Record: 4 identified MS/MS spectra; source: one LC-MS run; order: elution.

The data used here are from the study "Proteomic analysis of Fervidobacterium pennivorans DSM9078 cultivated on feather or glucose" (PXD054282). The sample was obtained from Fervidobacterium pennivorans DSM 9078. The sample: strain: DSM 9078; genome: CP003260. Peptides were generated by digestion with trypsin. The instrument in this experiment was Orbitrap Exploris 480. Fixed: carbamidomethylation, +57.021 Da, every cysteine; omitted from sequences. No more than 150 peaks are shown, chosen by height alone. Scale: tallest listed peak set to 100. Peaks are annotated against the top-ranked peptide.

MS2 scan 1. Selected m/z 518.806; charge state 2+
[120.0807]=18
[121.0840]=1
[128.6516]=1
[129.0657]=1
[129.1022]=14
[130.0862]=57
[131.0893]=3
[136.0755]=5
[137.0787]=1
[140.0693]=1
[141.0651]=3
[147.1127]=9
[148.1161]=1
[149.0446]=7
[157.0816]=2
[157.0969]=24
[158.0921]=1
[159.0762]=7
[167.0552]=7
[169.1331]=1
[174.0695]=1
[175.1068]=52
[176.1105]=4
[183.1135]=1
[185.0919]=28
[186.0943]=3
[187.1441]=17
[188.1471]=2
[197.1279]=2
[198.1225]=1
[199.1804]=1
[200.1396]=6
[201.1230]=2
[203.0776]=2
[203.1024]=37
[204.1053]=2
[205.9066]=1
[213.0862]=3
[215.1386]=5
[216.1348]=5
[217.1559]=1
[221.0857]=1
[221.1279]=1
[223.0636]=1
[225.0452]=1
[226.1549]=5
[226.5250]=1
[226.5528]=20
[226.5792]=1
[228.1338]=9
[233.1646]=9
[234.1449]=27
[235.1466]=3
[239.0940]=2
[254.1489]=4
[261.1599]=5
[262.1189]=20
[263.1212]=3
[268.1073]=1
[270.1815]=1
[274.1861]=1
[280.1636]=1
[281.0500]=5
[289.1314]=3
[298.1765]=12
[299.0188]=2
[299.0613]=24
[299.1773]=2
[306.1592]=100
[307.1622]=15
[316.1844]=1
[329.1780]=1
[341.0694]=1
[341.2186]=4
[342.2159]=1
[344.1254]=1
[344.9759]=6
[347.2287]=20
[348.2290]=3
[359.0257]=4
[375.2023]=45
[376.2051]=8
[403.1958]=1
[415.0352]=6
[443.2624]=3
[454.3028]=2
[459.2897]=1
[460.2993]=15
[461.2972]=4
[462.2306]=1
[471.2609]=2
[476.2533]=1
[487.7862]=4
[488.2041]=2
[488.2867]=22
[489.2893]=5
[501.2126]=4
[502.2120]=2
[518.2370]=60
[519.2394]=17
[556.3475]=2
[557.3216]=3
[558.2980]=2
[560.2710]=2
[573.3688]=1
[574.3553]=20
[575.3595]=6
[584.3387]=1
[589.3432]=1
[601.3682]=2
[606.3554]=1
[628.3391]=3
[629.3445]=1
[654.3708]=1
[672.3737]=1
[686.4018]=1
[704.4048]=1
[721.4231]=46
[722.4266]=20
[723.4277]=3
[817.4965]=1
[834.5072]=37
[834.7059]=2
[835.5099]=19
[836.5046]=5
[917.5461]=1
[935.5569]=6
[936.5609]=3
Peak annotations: 147.1127 y1 +K | 234.1449 y2 +S | 347.2287 y3 +I | 574.3553 y5 +NI | 721.4231 y6 +F | 834.5072 y7 +L | 935.5569 y8 +T | 203.1024 b2 +TT | 316.1844 b3 +L | 129.1022 y1-H2O | 130.0862 y1-NH3 | 216.1348 y2-H2O | 556.3475 y5-H2O | 917.5461 y8-H2O | 185.0919 b2-H2O | 298.1765 b3-H2O | 560.2710 b5-NH3 | 672.3737 b6-H2O | 175.1068 a2 | 183.1135 internal-IS-H2O | 187.1441 internal-TL-CO | 197.1279 internal-TL-H2O | 200.1396 internal-NI-CO | 201.1230 internal-IS | 215.1386 internal-TL | 228.1338 internal-NI | 233.1646 internal-LF-CO | 261.1599 internal-LF | 262.1189 internal-FN | 341.2186 internal-NII | 375.2023 internal-LFN | 476.2533 internal-TLFN | 488.2867 internal-LFNI | 120.0807 imm. F | 121.0840 imm. F isotope | 131.0893 y1-NH3 isotope | 148.1161 y1 isotope | 176.1105 a2 isotope | 186.0943 b2-H2O isotope | 188.1471 internal-TL-CO isotope | 204.1053 b2 isotope | 235.1466 y2 isotope | 263.1212 internal-FN isotope | 299.1773 b3-H2O isotope | 348.2290 y3 isotope | 376.2051 internal-LFN isotope | 489.2893 internal-LFNI isotope | 575.3595 y5 isotope | 722.4266 y6 isotope | 723.4277 y6 2nd isotope | 835.5099 y7 isotope | 936.5609 y8 isotope
What it could be:
#1 TTLFNIISK	99%
Mods: none | Chemical formula: C48H81N11O14 | Share of listed intensity explained: 59% | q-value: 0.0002 | Neutral mass: 1035.597 Da

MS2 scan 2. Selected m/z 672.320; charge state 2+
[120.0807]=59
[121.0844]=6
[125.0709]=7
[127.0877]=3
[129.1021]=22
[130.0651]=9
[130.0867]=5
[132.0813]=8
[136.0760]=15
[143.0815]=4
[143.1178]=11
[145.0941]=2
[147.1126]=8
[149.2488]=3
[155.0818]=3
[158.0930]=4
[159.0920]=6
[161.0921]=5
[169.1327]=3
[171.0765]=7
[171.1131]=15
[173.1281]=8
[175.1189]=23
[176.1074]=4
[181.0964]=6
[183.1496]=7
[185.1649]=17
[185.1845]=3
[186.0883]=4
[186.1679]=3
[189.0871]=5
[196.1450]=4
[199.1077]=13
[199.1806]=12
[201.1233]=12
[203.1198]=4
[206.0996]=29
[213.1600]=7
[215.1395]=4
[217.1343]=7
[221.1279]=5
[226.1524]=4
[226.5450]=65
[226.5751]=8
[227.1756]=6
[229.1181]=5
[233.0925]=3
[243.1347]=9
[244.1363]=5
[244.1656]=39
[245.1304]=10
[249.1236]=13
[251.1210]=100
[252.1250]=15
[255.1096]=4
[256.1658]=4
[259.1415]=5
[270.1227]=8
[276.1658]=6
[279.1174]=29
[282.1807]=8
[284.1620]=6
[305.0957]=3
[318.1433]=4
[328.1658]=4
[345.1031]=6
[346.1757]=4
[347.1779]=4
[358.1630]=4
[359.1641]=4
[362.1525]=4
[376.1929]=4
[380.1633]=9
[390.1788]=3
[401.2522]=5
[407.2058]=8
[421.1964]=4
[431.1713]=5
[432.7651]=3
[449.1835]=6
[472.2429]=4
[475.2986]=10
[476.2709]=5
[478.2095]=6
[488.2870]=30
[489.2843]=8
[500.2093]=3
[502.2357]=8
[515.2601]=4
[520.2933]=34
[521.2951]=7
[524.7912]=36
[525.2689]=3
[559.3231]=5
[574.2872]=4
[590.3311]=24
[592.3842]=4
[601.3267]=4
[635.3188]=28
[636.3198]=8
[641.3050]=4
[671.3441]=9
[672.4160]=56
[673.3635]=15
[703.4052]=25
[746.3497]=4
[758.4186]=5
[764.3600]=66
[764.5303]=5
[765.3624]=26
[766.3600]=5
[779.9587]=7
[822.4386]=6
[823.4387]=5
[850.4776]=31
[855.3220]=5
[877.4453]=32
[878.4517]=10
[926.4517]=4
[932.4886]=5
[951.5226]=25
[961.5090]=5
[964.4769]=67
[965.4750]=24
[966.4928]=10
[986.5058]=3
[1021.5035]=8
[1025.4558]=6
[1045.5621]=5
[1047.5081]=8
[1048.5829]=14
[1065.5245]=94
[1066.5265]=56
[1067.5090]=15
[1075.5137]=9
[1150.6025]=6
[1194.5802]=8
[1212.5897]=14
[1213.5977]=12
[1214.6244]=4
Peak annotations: 175.1189 y1 +R | 276.1658 y2 +T | 407.2058 y3 +M | 520.2933 y4 +L | 635.3188 y5 +D | 764.3600 y6 +E | 877.4453 y7 +I | 964.4769 y8 +S | 1065.5245 y9 +T | 1212.5897 y10 +F | 279.1174 b2 +MF | 380.1633 b3 +T | 158.0930 y1-NH3 | 259.1415 y2-NH3 | 390.1788 y3-NH3 | 746.3497 y6-H2O | 1047.5081 y9-H2O | 1194.5802 y10-H2O | 362.1525 b3-H2O | 449.1835 b4-H2O | 251.1210 a2 | 161.0921 internal-TS-CO | 171.0765 internal-TS-H2O | 173.1281 internal-SI-CO | 189.0871 internal-TS | 201.1233 internal-SI | 215.1395 internal-IE-CO | 221.1279 internal-FT-CO | 229.1181 internal-DL | 243.1347 internal-IE | 245.1304 internal-LM | 249.1236 internal-FT | 358.1630 internal-IED | 120.0807 imm. F | 121.0844 imm. F isotope | 252.1250 a2 isotope | 521.2951 y4 isotope | 636.3198 y5 isotope | 765.3624 y6 isotope | 766.3600 y6 2nd isotope | 878.4517 y7 isotope | 965.4750 y8 isotope | 1066.5265 y9 isotope | 1213.5977 y10 isotope
What it could be:
#1 MFTSIEDLMTR	99%
Mods: none | Chemical formula: C57H94N14O19S2 | Share of listed intensity explained: 49% | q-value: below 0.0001 | Neutral mass: 1342.625 Da

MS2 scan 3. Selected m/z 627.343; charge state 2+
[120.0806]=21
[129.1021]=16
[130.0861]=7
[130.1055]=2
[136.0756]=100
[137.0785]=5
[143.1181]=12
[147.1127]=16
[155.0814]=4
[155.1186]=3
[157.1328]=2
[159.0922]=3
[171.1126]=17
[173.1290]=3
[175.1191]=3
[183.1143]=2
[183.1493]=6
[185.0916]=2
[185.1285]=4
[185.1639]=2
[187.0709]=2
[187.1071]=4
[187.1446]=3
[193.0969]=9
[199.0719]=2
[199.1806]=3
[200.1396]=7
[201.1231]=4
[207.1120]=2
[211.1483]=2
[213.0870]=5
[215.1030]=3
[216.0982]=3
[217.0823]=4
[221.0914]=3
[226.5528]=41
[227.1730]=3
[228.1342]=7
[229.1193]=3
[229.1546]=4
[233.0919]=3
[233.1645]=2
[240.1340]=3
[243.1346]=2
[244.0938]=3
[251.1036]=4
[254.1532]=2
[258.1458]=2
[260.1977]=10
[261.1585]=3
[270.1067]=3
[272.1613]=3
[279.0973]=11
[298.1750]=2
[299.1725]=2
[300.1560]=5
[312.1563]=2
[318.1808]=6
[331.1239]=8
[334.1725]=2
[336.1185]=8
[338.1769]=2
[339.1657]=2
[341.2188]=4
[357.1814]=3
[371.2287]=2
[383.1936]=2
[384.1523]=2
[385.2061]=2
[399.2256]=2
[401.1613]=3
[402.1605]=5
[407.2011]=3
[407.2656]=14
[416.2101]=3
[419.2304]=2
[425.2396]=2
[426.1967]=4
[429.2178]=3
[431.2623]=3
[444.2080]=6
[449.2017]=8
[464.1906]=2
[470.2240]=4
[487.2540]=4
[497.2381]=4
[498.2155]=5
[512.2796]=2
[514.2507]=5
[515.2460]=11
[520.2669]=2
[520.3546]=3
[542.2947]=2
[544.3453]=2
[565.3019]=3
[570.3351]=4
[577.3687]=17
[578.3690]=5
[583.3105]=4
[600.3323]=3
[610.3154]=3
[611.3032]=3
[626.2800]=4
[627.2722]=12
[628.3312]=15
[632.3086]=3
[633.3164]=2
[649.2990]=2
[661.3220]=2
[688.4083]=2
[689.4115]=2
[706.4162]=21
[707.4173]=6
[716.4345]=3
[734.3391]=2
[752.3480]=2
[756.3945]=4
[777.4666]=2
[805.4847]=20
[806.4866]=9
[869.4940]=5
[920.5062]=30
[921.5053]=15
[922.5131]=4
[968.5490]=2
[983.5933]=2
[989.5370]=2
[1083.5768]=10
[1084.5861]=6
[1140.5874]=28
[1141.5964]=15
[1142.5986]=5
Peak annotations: 147.1127 y1 +K | 260.1977 y2 +L | 407.2656 y3 +F | 520.3546 y4 +L | 577.3687 y5 +G | 706.4162 y6 +E | 805.4847 y7 +V | 920.5062 y8 +D | 1083.5768 y9 +Y | 542.2947 y9^2 | 1140.5874 y10 +G | 171.1126 b2 +LG | 334.1725 b3 +Y | 449.2017 b4 +D | 734.3391 b7 +VEG | 129.1021 y1-H2O | 130.0861 y1-NH3 | 688.4083 y6-H2O | 143.1181 a2 | 187.0709 internal-EG | 187.1071 internal-DV-CO | 193.0969 internal-GY-CO | 201.1231 internal-VE-CO | 215.1030 internal-DV | 221.0914 internal-GY | 229.1193 internal-VE | 233.1645 internal-LF-CO | 251.1036 internal-YD-CO | 261.1585 internal-LF | 279.0973 internal-YD | 300.1560 internal-EGL | 318.1808 internal-GLF | 336.1185 internal-GYD | 399.2256 internal-VEGL | 431.2623 internal-GLFL | 120.0806 imm. F | 136.0756 imm. Y | 130.1055 y1-H2O isotope | 137.0785 imm. Y isotope | 578.3690 y5 isotope | 707.4173 y6 isotope | 806.4866 y7 isotope | 921.5053 y8 isotope | 922.5131 y8 2nd isotope | 1084.5861 y9 isotope | 1141.5964 y10 isotope | 1142.5986 y10 2nd isotope
What it could be:
#1 LGYDVEGLFLK	99%
Mods: none | Chemical formula: C60H92N12O17 | Share of listed intensity explained: 61% | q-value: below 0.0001 | Neutral mass: 1252.671 Da

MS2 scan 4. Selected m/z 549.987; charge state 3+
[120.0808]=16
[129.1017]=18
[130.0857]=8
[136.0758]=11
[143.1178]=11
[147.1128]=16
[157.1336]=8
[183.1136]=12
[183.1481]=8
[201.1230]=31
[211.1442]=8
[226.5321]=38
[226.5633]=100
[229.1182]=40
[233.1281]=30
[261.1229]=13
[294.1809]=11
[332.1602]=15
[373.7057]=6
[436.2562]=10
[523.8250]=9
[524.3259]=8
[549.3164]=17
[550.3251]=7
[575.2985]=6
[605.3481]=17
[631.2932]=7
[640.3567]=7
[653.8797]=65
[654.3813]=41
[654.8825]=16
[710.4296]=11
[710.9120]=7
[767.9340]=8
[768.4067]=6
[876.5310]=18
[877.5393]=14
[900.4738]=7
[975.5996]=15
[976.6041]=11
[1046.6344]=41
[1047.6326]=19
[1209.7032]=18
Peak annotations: 147.1128 y1 +K | 294.1809 y2 +F | 876.5310 y7 | 975.5996 y8 +V | 1046.6344 y9 +A | 523.8250 y9^2 | 1209.7032 y10 +Y | 605.3481 y10^2 | 653.8797 y11^2 +P | 436.2562 y11^3 | 767.9340 y13^2 +DL | 229.1182 b2 +ID | 129.1017 y1-H2O | 130.0857 y1-NH3 | 201.1230 a2 | 183.1481 internal-LP-CO | 211.1442 internal-LP | 233.1281 internal-PY-CO | 261.1229 internal-PY | 332.1602 internal-PYA | 120.0808 imm. F | 136.0758 imm. Y | 524.3259 y9^2 isotope | 654.3813 y11^2 isotope | 654.8825 y11^2 2nd isotope | 877.5393 y7 isotope | 976.6041 y8 isotope | 1047.6326 y9 isotope
What it could be:
#1 IDLPYAVALRELFK	99%
Mods: none | Chemical formula: C79H126N18O20 | Share of listed intensity explained: 68% | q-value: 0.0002 | Neutral mass: 1646.939 Da